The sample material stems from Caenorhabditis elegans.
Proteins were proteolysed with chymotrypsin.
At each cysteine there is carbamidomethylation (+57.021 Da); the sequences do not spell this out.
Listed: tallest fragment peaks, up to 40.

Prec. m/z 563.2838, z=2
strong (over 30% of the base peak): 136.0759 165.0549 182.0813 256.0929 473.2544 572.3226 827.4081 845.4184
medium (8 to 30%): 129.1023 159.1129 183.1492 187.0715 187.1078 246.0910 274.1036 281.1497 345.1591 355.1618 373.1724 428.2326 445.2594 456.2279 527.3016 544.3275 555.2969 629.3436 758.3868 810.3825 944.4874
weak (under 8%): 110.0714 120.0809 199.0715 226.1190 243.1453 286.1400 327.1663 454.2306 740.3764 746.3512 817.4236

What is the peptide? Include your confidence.
  KNMVVGESVY, probability 99%

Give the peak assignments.
182.0813 y1 | 281.1497 y2 | 243.1453 b2 | 473.2544 b4 | 572.3226 b5 | 629.3436 b6 | 758.3868 b7 | 845.4184 b8 | 944.4874 b9 | 226.1190 b2-NH3 | 456.2279 b4-NH3 | 555.2969 b5-NH3 | 740.3764 b7-H2O | 827.4081 b8-H2O | 445.2594 a4 | 544.3275 a5 | 817.4236 a8 | 159.1129 int(SV-CO) | 187.0715 int(GE) | 187.1078 int(SV) | 246.0910 int(NM) | 256.0929 int(GES-H2O) | 274.1036 int(GES) | 286.1400 int(VGE) | 345.1591 int(NMV) | 373.1724 int(VGES) | 136.0759 imm Y

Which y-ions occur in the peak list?
y1 and y2.